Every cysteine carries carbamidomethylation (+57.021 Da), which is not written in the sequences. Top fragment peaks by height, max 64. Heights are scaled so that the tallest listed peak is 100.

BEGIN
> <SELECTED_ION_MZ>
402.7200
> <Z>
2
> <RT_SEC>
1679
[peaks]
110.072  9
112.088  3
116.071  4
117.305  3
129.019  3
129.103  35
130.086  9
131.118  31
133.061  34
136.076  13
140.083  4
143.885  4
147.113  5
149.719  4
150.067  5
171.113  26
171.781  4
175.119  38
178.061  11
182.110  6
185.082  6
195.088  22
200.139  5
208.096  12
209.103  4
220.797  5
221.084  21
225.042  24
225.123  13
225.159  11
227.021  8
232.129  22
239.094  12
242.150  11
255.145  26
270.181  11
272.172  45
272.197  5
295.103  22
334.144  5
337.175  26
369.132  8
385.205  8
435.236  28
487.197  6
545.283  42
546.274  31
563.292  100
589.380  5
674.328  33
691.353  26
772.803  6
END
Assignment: LQQYPR 99%
Chemical formula: C36H57N11O10 | Theoretical neutral mass: 803.4290 Da | Error: -4.4 ppm | Share of listed intensity explained: 44% | Backbone bonds with an ion: 5 of 5
Fragment matches: {"563.292": "y(4)", "272.172": "y(2)", "545.283": "y(4)-18", "175.119": "y(1)", "674.328": "y(5)-17", "435.236": "y(3)", "691.353": "y(5)", "255.145": "y(2)-17", "136.076": "Imm-Y", "225.123": "b(2)-17", "242.150": "b(2)", "112.088": "Imm-R-17"}

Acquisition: Organism: Homo sapiens. Fragmentation used: HCD.